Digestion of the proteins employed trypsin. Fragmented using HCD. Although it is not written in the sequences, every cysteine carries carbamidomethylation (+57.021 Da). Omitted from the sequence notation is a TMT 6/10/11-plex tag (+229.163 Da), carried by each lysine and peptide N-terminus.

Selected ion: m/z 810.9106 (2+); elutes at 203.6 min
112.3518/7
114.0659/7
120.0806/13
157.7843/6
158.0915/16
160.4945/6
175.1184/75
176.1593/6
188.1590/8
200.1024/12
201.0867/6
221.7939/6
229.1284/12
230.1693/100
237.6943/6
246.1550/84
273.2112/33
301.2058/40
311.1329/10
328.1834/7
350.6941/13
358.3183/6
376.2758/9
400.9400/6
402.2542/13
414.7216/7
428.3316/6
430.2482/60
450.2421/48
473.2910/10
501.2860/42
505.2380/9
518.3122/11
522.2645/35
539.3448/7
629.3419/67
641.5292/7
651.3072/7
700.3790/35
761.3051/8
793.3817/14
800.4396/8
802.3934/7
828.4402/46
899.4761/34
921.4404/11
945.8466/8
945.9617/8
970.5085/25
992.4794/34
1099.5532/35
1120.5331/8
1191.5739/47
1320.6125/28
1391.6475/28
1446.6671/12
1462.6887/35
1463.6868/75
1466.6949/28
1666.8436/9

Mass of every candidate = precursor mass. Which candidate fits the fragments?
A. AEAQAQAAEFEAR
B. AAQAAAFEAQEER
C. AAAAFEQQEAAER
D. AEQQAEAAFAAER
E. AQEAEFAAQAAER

The answer is A, AEAQAQAAEFEAR.

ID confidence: almost certain
Peak identities:
y1: 175.1184
y2: 246.1550
y4: 522.2645
y5: 651.3072
y7: 793.3817
y8: 921.4404
y9: 992.4794
y10: 1120.5331
y11: 1191.5739
y12: 1320.6125
b1: 301.2058
b2: 430.2482
b3: 501.2860
b4: 629.3419
b5: 700.3790
b6: 828.4402
b7: 899.4761
b8: 970.5085
b9: 1099.5532
y1-NH3: 158.0915
y2-NH3: 229.1284
y4-NH3: 505.2380
a1: 273.2112
a2: 402.2542
a3: 473.2910
a6: 800.4396
precursor-NH3++: 802.3934
int. AQ: 200.1024
int. EA: 201.0867
immonium F: 120.0806
whole tag: 230.1693